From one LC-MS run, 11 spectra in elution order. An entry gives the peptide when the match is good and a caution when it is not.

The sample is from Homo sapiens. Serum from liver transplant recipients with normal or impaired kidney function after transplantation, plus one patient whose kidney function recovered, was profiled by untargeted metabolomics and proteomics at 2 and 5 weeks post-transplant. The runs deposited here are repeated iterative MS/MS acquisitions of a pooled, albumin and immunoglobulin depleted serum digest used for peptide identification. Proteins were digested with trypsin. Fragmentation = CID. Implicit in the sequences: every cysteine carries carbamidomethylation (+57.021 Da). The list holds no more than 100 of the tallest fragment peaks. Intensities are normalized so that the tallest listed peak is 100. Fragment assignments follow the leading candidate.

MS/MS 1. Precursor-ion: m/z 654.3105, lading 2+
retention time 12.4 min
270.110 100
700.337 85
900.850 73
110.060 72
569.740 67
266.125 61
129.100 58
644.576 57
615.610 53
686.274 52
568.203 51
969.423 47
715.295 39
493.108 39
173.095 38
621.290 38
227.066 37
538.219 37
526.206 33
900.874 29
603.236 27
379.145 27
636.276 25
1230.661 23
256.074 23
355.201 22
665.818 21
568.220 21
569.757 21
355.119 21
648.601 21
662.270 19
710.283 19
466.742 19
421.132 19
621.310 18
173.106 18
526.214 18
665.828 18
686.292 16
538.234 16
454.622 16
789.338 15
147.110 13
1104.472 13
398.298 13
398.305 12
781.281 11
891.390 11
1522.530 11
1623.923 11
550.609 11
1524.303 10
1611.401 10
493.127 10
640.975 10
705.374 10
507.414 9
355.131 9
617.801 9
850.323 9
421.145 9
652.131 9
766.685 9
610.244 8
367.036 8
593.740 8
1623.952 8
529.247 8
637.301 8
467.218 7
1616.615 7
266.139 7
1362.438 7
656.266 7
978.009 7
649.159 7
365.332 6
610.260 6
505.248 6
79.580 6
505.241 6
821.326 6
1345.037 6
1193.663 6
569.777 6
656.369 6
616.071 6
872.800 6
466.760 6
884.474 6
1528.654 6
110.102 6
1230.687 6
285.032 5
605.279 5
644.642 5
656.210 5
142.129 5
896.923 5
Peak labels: no assignments
What it could be: unassigned
Precursor neutral mass: 1306.606 Da

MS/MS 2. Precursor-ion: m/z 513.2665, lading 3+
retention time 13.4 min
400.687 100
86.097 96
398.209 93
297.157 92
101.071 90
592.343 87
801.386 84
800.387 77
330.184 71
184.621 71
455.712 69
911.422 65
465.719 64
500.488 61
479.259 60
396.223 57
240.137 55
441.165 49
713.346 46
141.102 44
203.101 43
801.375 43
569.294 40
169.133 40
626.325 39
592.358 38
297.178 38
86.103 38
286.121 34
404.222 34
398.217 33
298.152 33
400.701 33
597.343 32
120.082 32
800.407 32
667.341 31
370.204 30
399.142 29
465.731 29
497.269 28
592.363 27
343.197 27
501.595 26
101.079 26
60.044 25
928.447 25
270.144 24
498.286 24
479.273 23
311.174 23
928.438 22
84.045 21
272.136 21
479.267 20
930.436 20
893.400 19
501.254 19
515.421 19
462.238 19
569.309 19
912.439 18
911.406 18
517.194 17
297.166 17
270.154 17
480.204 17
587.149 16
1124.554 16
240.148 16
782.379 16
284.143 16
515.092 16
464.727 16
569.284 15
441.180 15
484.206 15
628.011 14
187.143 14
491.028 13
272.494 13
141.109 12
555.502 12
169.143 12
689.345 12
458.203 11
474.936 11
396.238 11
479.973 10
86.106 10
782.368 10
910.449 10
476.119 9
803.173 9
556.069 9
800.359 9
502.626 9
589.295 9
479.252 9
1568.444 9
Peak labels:
400.69 → y_8++
86.10 → L/I immonium
297.16 → b_3
101.07 → Q immonium
592.34 → b_6-H2O
800.39 → y_8
455.71 → y_9-H2O++
479.26 → b_5-H2O
396.22 → b_4
713.35 → y_7
141.10 → a_2
569.29 → y_5
626.33 → y_6
120.08 → F immonium
497.27 → b_5
343.20 → internal-TIQ
60.04 → S immonium
928.44 → y_9
84.05 → Q-NH3 immonium
911.41 → y_9-NH3
1124.55 → y_11-H2O
464.73 → y_9++
782.37 → y_8-H2O
What it could be:
1. [+26.0157]-AAQVTIQSSGTFSSK, 90%
Bond coverage: 8 of 14; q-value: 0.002; Source protein: Alpha-2-macroglobulin (A2M, P01023); Precursor neutral mass: 1536.778 Da

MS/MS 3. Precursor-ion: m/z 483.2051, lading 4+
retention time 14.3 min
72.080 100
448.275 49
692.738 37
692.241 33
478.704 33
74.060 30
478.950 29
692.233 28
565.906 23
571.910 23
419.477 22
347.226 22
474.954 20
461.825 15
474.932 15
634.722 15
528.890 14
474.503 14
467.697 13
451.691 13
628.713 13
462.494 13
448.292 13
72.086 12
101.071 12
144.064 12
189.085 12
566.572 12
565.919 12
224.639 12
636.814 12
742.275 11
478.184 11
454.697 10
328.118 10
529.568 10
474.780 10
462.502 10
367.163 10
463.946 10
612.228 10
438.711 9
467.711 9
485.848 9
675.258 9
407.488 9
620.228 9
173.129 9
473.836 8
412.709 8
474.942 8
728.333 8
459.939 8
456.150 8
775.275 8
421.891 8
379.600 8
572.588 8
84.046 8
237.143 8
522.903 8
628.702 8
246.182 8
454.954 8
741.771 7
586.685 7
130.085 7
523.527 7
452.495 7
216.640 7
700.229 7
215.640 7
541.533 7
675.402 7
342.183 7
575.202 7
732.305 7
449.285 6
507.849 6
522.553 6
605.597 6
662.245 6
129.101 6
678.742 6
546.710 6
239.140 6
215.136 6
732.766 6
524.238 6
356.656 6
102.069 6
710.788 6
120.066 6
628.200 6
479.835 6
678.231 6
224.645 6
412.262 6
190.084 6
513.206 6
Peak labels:
72.08 → V immonium
448.28 → y_4
692.74 → b_11++ M+1
478.70 → precursor-H2O++++
74.06 → y_1++
478.95 → precursor-NH3++++
692.23 → b_11++
571.91 → y_14+++
347.23 → y_3
528.89 → y_13+++
101.07 → Q immonium
189.09 → a_2
742.28 → b_12++ M+1
328.12 → b_3-H2O
728.33 → y_12++
628.70 → b_10++ M+1
246.18 → y_2
741.77 → b_12++
130.09 → y_1-NH3
215.64 → y_4-H2O++
675.40 → y_6
605.60 → y_15+++
129.10 → y_1-H2O
732.77 → b_12-H2O++
628.20 → b_10++
224.65 → y_4++
What it could be:
1. DTEEEDFHVDQVTTVK with a calcium ion in place of two protons (+37.947 Da); the site is not settled, 90%
Source protein: Alpha-1-antitrypsin (SERPINA1, P01009); Precursor neutral mass: 1928.791 Da

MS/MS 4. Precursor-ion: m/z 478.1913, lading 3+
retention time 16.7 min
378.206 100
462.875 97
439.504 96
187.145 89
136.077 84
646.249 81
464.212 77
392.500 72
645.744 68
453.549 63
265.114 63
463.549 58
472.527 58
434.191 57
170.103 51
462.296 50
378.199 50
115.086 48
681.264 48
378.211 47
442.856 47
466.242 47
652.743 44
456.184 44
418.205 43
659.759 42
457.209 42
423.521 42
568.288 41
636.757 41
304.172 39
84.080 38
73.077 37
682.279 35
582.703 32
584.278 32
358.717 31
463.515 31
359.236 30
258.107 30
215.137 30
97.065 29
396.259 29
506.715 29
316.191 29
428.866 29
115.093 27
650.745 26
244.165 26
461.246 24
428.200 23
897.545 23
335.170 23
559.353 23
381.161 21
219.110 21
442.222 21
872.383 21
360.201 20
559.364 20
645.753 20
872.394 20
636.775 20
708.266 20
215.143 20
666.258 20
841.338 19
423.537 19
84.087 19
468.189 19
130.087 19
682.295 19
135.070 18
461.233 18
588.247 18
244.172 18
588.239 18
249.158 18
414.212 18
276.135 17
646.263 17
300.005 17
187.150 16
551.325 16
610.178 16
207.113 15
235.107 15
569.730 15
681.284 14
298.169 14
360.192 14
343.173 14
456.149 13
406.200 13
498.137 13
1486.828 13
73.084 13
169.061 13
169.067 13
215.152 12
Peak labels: no assignments
What it could be: none found
Precursor neutral mass: 1431.552 Da

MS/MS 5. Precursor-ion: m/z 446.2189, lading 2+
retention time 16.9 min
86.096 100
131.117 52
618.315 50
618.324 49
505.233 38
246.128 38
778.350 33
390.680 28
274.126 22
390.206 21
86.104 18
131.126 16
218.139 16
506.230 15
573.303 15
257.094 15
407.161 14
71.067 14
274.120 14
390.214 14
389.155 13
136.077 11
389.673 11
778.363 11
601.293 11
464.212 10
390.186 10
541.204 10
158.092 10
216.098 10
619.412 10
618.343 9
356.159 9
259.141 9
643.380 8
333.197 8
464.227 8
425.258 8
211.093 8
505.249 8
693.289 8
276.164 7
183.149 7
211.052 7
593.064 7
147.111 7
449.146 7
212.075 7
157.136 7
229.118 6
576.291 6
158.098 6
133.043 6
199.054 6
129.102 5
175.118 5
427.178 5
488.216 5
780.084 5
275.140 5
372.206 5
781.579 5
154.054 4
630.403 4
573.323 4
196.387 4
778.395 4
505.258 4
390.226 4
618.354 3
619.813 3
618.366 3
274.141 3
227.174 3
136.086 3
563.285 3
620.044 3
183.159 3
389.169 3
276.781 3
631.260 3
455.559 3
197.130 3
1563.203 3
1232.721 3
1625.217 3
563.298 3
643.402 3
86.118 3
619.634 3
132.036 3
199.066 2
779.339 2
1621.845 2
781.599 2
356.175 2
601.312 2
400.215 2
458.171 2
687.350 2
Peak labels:
86.10 → L/I immonium
618.32 → y_5
505.23 → y_4
246.13 → a_2
778.35 → y_6
390.21 → y_3
274.12 → b_2
389.67 → y_6++
601.29 → y_5-NH3
158.09 → y_1-NH3
259.14 → y_2-NH3
276.16 → y_2
133.04 → C(cam) immonium
175.12 → y_1
What it could be:
1. LCLDNTR, 99%
Bond coverage: 6 of 6; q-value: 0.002; Source protein: Serotransferrin (TF, P02787); Precursor neutral mass: 890.423 Da

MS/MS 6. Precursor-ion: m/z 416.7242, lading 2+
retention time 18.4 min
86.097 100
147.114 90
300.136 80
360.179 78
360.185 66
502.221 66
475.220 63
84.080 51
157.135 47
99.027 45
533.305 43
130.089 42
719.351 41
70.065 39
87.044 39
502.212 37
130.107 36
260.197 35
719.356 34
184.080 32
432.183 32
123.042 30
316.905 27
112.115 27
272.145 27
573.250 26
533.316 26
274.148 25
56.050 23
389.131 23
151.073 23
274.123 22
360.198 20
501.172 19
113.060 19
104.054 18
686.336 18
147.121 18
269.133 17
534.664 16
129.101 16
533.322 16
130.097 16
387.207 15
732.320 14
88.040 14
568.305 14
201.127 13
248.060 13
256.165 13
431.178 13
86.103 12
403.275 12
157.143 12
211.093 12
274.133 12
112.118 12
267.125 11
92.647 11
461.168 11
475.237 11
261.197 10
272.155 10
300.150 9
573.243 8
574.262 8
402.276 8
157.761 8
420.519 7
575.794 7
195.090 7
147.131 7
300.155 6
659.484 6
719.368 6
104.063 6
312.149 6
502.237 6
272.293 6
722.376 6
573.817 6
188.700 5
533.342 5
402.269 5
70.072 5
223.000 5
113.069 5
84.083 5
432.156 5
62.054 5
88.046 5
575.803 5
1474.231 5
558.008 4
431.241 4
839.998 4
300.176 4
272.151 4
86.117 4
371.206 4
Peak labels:
86.10 → L/I immonium
147.11 → y_1
300.14 → b_2
84.08 → K-NH3 immonium
502.21 → b_4
260.20 → y_2
272.15 → a_2
573.25 → b_5
533.32 → y_5
274.12 → internal-MAA
104.05 → M immonium
686.34 → b_6
129.10 → y_1-H2O
387.21 → internal-MAAL
256.17 → internal-AAL
431.18 → b_3
402.27 → y_4
What it could be:
1. [+26.0157]-LCMAALK, 85%
Bond coverage: 5 of 6; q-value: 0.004; Precursor neutral mass: 831.434 Da

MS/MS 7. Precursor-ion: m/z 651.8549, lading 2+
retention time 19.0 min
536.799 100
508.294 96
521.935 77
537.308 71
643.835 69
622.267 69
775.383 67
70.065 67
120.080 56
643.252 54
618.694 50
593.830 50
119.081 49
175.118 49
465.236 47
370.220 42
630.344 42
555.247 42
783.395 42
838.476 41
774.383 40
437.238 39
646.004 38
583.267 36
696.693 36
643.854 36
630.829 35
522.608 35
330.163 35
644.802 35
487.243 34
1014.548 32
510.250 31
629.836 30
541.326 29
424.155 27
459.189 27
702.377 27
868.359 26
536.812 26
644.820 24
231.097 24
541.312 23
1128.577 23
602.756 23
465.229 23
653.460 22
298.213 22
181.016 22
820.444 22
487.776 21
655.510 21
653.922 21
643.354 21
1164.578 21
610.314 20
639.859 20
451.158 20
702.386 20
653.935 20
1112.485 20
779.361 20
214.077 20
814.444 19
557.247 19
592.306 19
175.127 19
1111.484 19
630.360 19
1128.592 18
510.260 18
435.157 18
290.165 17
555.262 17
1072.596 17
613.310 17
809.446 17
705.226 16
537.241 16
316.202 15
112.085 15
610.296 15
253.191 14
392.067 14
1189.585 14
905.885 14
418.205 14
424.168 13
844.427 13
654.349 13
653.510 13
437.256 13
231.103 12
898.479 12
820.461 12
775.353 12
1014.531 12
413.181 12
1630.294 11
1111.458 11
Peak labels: no assignments
What it could be: unidentified
Precursor neutral mass: 1301.695 Da

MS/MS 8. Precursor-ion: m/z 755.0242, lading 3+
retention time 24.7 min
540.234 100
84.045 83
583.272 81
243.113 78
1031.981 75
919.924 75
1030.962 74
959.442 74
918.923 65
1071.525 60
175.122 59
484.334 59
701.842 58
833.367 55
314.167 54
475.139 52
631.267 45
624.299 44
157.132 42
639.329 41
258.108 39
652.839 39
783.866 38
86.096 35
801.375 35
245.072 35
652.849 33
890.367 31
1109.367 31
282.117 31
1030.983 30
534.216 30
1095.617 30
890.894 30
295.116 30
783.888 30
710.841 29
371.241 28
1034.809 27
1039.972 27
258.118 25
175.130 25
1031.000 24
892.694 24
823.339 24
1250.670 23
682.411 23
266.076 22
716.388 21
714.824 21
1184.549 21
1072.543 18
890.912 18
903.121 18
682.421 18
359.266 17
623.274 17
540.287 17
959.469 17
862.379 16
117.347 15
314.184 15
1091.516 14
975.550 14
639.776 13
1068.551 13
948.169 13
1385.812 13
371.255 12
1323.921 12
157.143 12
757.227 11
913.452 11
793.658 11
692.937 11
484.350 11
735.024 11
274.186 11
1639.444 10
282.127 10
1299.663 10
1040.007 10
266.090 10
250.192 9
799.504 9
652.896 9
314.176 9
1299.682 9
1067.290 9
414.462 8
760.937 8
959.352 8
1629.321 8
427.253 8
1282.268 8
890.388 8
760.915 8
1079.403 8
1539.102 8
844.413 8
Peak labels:
84.05 → E-H2O immonium
1030.96 → y_17-H2O++
918.92 → y_15++
1071.53 → y_9
175.12 → y_1
314.17 → b_3
157.13 → a_2
86.10 → L/I immonium
371.24 → y_3
1039.97 → y_17++
862.38 → y_14++
274.19 → y_2
1299.66 → y_11
427.25 → b_4
What it could be:
1. ALEILQEEDLIDEDDIPVR with a calcium ion in place of two protons (+37.947 Da); the site is not settled, 90%
Precursor neutral mass: 2262.051 Da

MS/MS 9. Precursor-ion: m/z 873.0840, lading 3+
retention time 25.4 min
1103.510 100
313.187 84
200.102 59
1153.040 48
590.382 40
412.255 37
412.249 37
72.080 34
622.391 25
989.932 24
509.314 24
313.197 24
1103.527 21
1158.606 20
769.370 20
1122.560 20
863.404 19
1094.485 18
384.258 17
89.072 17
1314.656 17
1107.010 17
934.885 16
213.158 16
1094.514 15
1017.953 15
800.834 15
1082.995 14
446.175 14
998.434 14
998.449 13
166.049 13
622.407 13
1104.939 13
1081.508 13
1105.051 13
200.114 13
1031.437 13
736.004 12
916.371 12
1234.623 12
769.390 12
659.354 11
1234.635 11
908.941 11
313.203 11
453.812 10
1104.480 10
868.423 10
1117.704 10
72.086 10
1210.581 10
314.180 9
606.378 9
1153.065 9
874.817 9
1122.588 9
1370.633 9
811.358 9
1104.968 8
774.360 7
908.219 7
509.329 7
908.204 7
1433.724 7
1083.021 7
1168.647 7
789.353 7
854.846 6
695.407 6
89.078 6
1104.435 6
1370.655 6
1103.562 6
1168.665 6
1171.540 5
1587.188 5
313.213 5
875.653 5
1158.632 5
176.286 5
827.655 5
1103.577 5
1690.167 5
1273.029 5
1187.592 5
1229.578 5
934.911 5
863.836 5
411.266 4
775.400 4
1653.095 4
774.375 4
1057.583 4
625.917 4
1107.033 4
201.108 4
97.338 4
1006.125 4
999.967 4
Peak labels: no assignments
What it could be: none found
Precursor neutral mass: 2616.230 Da

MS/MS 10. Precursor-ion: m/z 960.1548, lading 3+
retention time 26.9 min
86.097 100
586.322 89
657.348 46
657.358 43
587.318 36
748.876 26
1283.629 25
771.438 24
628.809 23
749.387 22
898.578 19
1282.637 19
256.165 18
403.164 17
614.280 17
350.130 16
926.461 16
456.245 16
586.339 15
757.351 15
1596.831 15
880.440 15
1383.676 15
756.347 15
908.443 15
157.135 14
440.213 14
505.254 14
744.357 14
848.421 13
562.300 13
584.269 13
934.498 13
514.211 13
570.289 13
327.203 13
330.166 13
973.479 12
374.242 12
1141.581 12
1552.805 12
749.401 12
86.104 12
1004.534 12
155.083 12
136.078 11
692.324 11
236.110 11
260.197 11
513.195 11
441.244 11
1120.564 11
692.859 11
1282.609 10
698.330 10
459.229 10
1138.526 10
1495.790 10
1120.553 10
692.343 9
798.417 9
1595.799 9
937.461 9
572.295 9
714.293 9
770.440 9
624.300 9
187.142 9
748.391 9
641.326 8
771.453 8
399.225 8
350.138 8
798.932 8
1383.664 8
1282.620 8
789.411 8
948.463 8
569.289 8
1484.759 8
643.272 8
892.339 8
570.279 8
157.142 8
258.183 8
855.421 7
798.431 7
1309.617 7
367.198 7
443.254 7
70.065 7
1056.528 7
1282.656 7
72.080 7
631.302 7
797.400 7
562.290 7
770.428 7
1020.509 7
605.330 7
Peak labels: no assignments
What it could be: not identified
Precursor neutral mass: 2877.443 Da

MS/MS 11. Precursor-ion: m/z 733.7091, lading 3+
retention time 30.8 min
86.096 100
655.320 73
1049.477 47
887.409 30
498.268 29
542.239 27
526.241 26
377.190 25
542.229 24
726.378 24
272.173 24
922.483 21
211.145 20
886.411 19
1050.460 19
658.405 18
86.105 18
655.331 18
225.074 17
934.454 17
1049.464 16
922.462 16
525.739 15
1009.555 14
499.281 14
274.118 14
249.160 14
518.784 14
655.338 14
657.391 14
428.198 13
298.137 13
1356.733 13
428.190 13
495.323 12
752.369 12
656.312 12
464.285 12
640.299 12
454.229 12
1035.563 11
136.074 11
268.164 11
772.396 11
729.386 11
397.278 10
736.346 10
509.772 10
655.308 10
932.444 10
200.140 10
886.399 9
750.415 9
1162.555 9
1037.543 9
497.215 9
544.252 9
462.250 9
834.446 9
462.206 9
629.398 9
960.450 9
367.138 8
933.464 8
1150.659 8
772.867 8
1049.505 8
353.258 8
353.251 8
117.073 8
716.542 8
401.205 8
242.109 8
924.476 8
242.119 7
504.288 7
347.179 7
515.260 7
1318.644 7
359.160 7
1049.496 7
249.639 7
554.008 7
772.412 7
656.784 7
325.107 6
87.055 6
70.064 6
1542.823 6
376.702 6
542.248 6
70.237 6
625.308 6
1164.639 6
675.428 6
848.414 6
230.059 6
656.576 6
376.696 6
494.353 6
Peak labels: no assignments
What it could be: no confident match
Precursor neutral mass: 2198.105 Da